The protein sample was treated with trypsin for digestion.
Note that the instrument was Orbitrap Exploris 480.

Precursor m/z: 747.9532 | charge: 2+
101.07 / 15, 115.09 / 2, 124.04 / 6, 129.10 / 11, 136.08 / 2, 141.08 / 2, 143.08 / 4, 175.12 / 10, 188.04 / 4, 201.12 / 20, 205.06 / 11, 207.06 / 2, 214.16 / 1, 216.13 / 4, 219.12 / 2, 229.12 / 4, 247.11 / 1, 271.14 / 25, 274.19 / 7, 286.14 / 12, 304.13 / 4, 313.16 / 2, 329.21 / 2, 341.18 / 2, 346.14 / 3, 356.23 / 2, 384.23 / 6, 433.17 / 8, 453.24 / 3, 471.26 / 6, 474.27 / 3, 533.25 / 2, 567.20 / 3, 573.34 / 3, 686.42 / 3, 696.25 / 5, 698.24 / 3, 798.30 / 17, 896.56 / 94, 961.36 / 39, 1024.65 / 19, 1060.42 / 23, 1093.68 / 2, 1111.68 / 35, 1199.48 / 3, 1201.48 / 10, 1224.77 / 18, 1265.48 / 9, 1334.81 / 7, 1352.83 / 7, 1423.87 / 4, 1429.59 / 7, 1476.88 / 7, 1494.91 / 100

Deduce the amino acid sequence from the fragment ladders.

Precursor: m/z 747.9532; charge: 2+; neutral mass: 1493.892 Da.

The y series is read from the C-terminus and starts from water plus a proton (19.018):
y1 175.12: +156.10 = R
y2 274.19: +99.07 = V
y4 474.27: +200.08 = tentatively A + E, order unknown
y5 573.34: +99.07 = V
y6 686.42: +113.08 = L/I
y8 896.56: +210.14 = tentatively L/I + P, order unknown
y9 1024.65: +128.09 = K
y10 1111.68: +87.03 = S
y11 1224.77: +113.09 = L/I
y12 1352.83: +128.06 = Q
y13 1423.87: +71.04 = A
Whole peptide (MH+) minus the last y ion: 71.03 = A

In the b series, reading runs from the N-terminus and begins at a proton (1.007):
b2 143.08: +142.07 = perhaps A + A
b3 271.14: +128.06 = Q
b4 384.23: +113.09 = L/I
b5 471.26: +87.03 = S

Putting the steps together: AAQLSK[210.14]LV[200.08]VR. This is not a full sequence. I and L are not distinguished.

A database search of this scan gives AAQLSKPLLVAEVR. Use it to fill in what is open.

Gap 210.14 -> PL (210.137)
Gap 200.08 -> AE (200.080)
Its calculated mass is 1493.893 Da, and the precursor gives 1493.892.

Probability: 99%
Matched peaks:
101.07,immonium Q
115.09,a2+
143.08,b2+
175.12,y1+
201.12,int LS
216.13,int SK
229.12,int EV
271.14,b3+
274.19,y2+
356.23,a4+
384.23,b4+
453.24,b5-H2O+
471.26,b5+
474.27,y4+
573.34,y5+
686.42,y6+
896.56,y8+
1024.65,y9+
1093.68,y10-H2O+
1111.68,y10+
1224.77,y11+
1334.81,y12-H2O+
1352.83,y12+
1423.87,y13+
1494.91,prec+